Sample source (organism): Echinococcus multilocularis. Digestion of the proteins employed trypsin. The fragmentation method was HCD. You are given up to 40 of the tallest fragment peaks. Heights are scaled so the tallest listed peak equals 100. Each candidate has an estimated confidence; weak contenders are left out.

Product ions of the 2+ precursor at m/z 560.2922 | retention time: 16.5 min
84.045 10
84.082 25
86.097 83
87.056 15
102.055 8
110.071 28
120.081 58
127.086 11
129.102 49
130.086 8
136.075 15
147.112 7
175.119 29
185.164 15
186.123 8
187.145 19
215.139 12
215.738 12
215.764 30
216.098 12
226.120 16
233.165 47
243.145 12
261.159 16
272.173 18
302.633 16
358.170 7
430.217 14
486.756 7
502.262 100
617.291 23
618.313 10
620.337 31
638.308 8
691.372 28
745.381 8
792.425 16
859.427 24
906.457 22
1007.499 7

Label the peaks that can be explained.
175.119 y1 +R
502.262 y4 +PTE
617.291 y5 +D
745.381 y6 +K
859.427 y7 +N
430.217 y7^2+
486.756 y8^2+ +L
261.159 b2 +FL
243.145 b2-18
358.170 b3-17
233.165 a2
84.045 imm. E-18
84.082 imm. K-17
86.097 imm. L/I
87.056 imm. N
102.055 imm. E
120.081 imm. F

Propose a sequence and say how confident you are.
1) FLNKDPTER	99%

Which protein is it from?
protein kinase C (EmuJ_000455600, A0A068Y4V8), residues 447 to 455.